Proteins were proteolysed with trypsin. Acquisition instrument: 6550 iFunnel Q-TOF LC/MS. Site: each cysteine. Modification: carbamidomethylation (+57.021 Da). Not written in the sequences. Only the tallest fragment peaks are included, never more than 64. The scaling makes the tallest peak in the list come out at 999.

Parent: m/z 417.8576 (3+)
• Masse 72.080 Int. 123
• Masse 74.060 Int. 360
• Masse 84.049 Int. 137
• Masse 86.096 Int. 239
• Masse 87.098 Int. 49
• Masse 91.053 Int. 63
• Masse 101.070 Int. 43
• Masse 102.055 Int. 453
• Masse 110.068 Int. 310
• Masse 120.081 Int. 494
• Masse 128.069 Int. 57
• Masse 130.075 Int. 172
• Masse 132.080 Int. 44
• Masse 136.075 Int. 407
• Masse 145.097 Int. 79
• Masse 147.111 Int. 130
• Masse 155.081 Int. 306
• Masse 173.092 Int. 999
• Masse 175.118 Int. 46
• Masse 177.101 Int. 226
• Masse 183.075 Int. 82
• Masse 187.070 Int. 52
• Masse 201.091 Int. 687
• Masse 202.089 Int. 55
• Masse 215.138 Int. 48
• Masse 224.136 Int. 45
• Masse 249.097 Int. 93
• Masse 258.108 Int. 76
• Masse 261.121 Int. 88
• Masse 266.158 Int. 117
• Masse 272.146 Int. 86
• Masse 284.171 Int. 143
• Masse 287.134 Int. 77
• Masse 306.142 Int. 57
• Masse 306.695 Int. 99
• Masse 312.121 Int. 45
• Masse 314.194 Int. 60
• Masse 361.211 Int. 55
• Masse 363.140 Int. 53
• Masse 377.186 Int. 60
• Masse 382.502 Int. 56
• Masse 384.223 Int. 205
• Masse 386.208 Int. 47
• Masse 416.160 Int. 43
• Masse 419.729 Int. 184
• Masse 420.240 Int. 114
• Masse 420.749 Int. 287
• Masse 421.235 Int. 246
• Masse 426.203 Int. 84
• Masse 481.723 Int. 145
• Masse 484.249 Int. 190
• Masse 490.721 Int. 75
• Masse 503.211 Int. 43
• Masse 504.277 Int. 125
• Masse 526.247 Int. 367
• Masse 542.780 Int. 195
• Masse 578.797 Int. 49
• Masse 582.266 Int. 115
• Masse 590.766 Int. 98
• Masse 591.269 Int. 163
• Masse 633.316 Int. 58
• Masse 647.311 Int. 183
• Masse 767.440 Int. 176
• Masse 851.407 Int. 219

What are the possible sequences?
AEAEGFYAEHK (almost certain)

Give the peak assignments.
173.09 → a2
201.09 → b2
120.08 → immonium F
102.06 → immonium E
136.08 → immonium Y
526.25 → y9++
74.06 → y1++
851.41 → y7
484.25 → y4
647.31 → y5
481.72 → y8-H2O++
284.17 → y2
147.11 → y1
266.16 → y2-H2O
590.77 → y10++
426.20 → y7++
183.08 → b2-H2O
258.11 → int(AEG)
490.72 → y8++
187.07 → int(EG)

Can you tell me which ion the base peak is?
m/z 173.092, ion a2, the first 2 residues (AE), charge 1+, minus CO.

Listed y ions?
y1, y2, y4, y5, y7, y8, y9 and y10.

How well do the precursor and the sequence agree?
The theoretical value, m/z 417.8595, yields a relative error of -4.6 ppm.

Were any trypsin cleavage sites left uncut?
Zero.